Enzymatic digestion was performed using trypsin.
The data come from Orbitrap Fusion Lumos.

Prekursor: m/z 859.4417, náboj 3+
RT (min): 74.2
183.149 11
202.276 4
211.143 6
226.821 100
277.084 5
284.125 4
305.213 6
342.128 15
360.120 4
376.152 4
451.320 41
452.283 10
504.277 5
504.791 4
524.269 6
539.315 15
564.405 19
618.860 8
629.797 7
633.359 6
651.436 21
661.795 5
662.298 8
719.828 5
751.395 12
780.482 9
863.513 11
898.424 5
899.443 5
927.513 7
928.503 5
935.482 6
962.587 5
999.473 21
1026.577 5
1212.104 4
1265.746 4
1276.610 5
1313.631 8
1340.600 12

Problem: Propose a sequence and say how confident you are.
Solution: [+304.2071]-FSPDM[+15.9949]TPEDPIVM[+15.9949]ESIK[+304.2071]
Certainty: 0.99
Other possibilities: none in contention

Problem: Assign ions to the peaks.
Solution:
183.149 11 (internal PI-CO)
202.276 4 (none)
211.143 6 (internal PI)
226.821 100 (none)
277.084 5 (internal M[+15.9949]E)
284.125 4 (none)
305.213 6 (whole tag)
342.128 15 (internal PED)
360.120 4 (internal PDM[+15.9949])
376.152 4 (internal VM[+15.9949]E)
451.320 41 (y1)
452.283 10 (b1)
504.277 5 (none)
504.791 4 (y6-H2O++)
524.269 6 (none)
539.315 15 (b2)
564.405 19 (y2)
618.860 8 (y8++)
629.797 7 (none)
633.359 6 (none)
651.436 21 (y3)
661.795 5 (none)
662.298 8 (none)
719.828 5 (none)
751.395 12 (b4)
780.482 9 (y4)
863.513 11 (y5-CH4SO)
898.424 5 (b5)
899.443 5 (none)
927.513 7 (y5)
928.503 5 (none)
935.482 6 (b6-CH4SO)
962.587 5 (y6-CH4SO)
999.473 21 (b6)
1026.577 5 (y6)
1212.104 4 (none)
1265.746 4 (none)
1276.610 5 (b9-CH4SO)
1313.631 8 (none)
1340.600 12 (b9)

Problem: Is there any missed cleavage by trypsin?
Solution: None present.